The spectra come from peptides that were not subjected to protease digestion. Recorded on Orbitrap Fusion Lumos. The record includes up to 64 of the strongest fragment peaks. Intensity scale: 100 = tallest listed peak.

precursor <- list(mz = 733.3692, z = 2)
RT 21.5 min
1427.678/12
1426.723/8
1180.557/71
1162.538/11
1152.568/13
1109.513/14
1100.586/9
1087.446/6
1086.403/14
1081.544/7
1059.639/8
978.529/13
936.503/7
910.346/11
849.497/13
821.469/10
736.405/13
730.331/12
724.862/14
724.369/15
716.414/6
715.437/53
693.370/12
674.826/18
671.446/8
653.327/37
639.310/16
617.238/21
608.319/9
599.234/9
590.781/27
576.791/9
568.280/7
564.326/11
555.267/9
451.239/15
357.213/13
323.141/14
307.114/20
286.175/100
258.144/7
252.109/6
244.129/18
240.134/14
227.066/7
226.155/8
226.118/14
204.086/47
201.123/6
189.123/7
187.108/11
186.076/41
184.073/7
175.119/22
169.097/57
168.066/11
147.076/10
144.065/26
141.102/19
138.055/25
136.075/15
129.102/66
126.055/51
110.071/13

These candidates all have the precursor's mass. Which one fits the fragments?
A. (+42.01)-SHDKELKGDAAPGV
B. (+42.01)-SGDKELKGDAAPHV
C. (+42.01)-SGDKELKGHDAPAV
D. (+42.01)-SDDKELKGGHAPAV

Pick D, (+42.01)-SDDKELKGGHAPAV.

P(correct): 99%
Interpreted peaks:
110.071 → immonium H
189.123 → y2
227.066 → b2-18
240.134 → APA internal
252.109 → GGH internal
286.175 → y3
357.213 → y4
555.267 → b10^2
590.781 → b11^2
599.234 → b5-18
608.319 → y7
617.238 → b5
639.310 → b12^2
674.826 → b13^2
724.369 → parent-18^2
724.862 → parent-17^2
730.331 → b6
736.405 → y8
849.497 → y9
978.529 → y10
1109.513 → b10
1152.568 → a11
1162.538 → b11-18
1180.557 → b11